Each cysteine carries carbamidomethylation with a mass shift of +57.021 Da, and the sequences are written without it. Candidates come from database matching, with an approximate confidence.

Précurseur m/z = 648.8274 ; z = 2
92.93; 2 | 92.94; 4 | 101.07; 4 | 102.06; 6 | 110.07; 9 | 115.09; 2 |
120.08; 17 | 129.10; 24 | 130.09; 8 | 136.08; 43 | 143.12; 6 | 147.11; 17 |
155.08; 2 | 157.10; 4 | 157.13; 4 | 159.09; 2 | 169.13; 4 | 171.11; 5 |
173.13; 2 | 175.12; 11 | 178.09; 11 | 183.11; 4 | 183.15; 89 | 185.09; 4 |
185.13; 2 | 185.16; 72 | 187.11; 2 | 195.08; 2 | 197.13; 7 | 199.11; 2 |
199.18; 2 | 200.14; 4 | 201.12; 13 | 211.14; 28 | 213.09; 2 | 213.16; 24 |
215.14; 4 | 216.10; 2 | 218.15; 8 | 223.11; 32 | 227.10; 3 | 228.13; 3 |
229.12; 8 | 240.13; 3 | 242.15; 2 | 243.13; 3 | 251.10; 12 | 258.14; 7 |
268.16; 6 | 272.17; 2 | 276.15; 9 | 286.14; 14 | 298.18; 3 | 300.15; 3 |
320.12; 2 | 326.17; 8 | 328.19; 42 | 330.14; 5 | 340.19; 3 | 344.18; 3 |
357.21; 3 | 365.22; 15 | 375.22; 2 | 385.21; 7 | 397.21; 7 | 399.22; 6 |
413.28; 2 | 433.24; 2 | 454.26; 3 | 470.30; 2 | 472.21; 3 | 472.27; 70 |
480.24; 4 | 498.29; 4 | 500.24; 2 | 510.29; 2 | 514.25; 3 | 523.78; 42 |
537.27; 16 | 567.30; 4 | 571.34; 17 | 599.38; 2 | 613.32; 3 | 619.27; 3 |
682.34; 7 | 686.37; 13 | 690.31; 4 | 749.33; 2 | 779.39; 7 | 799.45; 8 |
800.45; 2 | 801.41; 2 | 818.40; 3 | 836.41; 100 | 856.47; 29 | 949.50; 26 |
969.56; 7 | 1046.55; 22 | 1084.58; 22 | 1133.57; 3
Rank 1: YSPIGELGDFAK [99%]
Mods: none; Formula: C60H89N13O19; Calculated monoisotopic mass: 1295.6398 Da; Precursor error: +0.4 ppm; Share of listed intensity explained: 42%; Bond coverage: 10 of 11; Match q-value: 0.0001; Source protein: Transcriptional regulator, AbrB family (Moth_0083, Q2RMB7)
Peak annotations: 147.11 is y1+ +K; 218.15 is y2+ +A; 365.22 is y3+ +F; 480.24 is y4+ +D; 537.27 is y5+ +G; 779.39 is y7+ +EL; 836.41 is y8+ +G; 949.50 is y9+ +I; 1046.55 is y10+ +P; 523.78 is y10++; 1133.57 is y11+ +S; 567.30 is y11++; 251.10 is b2+ +YS; 129.10 is y1-H2O+; 130.09 is y1-NH3+; 200.14 is y2-H2O+; 201.12 is y2-NH3+; 818.40 is y8-H2O+; 330.14 is b3-H2O+; 223.11 is a2+; 268.16 is int PIG; 286.14 is int LGD; 298.18 is int SPI; 300.15 is int IGE; 320.12 is int GDF; 397.21 is int PIGE; 510.29 is int PIGEL; 102.06 is imm. E; 120.08 is imm. F; 136.08 is imm. Y
Likely interfering peptide: VIDLGIDVPVEK [z=2] - 213.16 is b2+; 276.15 is y2+; 328.19 is b3+; 375.22 is y3+; 472.27 is y4+; 498.29 is b5+; 571.34 is y5+; 686.37 is y6+; 799.45 is y7+; 856.47 is y8+; 969.56 is y9+; 1084.58 is y10+

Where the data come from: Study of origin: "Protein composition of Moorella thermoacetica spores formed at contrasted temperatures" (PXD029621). This one is from Moorella thermoacetica ATCC 39073. Proteolysis was carried out with trypsin. Acquisition details: instrument Exactive Plus, fragmentation HCD.